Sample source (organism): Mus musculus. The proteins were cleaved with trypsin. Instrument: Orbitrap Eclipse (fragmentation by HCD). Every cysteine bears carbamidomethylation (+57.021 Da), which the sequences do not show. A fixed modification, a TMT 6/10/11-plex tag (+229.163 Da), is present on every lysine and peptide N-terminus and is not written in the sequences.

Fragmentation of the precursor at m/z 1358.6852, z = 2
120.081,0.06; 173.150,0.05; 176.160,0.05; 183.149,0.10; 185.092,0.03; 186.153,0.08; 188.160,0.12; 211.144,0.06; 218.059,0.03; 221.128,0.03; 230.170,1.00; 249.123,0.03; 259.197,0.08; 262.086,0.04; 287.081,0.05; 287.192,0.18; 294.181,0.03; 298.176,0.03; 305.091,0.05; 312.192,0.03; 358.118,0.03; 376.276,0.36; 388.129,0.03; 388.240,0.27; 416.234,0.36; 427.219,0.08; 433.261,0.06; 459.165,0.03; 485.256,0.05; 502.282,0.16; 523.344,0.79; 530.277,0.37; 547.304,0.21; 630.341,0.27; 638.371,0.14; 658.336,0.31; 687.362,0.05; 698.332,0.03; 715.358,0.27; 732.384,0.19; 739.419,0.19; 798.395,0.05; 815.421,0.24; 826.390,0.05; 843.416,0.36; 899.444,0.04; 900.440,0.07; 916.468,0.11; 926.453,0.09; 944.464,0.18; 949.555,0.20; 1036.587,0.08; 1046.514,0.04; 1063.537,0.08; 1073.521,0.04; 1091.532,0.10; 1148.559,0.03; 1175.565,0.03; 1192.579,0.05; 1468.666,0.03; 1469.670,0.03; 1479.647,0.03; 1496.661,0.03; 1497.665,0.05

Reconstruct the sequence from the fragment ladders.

Precursor neutral mass is 2715.356 Da (m/z 1358.6852, charge state 2+).

The y series goes from the C-terminus, and its starting value is water plus a proton (19.018):
y1 376.276: +357.258 = K(+229.16)
y2 523.344: +147.068 = F
y3 638.371: +115.027 = D
y4 739.419: +101.048 = T
y6 949.555: +210.136 = a mass that would fit L/I + P
y7 1036.587: +87.032 = S
Difference between MH+ and the last y ion: 1679.78 = a gap of unknown composition

b ladder from the N-terminus, baseline proton = 1.007:
b1 287.192: +286.185 = G with the terminal +229.16
b2 416.234: +129.042 = E
b3 530.277: +114.043 = N
b4 658.336: +128.059 = Q
b5 715.358: +57.022 = G
b6 843.416: +128.058 = Q
b7 944.464: +101.048 = T
b8 1091.532: +147.068 = F
b9 1192.579: +101.047 = T
b? 1496.661: +304.082 = a gap of unknown composition

Given the precursor mass, the b ion at 1496.661 and the y ion at 1036.587 break bonds that are 184.12 apart: a mass that would fit A + L/I

Together the steps give GENQGQTFT<304.082><184.12>S<210.136>TDFK, with each open stretch written as its mass.

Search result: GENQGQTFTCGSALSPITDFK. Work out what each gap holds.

304.082: C(cam)GS, 304.084 by calculation
184.12: AL, 184.121 by calculation
210.136: PI, 210.137 by calculation
Calculated mass 2715.358 Da; observed 2715.356 Da.

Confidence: 0.99
Peaks accounted for: F immonium = 120.081; internal PI-CO = 183.149; internal SP = 185.092; internal PI = 211.144; internal CG = 218.059; internal TF-CO = 221.128; intact tag = 230.170; internal TF = 249.123; a_1 = 259.197; internal TC = 262.086; internal CGS-H2O = 287.081; b_1 = 287.192; internal PIT-H2O = 294.181; internal LSP = 298.176; internal CGS = 305.091; internal PIT = 312.192; y_1 = 376.276; a_2 = 388.240; b_2 = 416.234; internal PITD = 427.219; a_3 = 502.282; y_2 = 523.344; b_3 = 530.277; a_4 = 630.341; y_3 = 638.371; b_4 = 658.336; a_5 = 687.362; b_5-NH3 = 698.332; b_5 = 715.358; y_4 = 739.419; a_6 = 815.421; b_6-NH3 = 826.390; b_6 = 843.416; a_7 = 916.468; b_7-H2O = 926.453; b_7 = 944.464; y_6 = 949.555; y_7 = 1036.587; a_8 = 1063.537; b_8-H2O = 1073.521; b_8 = 1091.532; b_9 = 1192.579; a_12 = 1468.666; a_12 isotope = 1469.670; b_12-NH3 = 1479.647; b_12 = 1496.661; b_12 isotope = 1497.665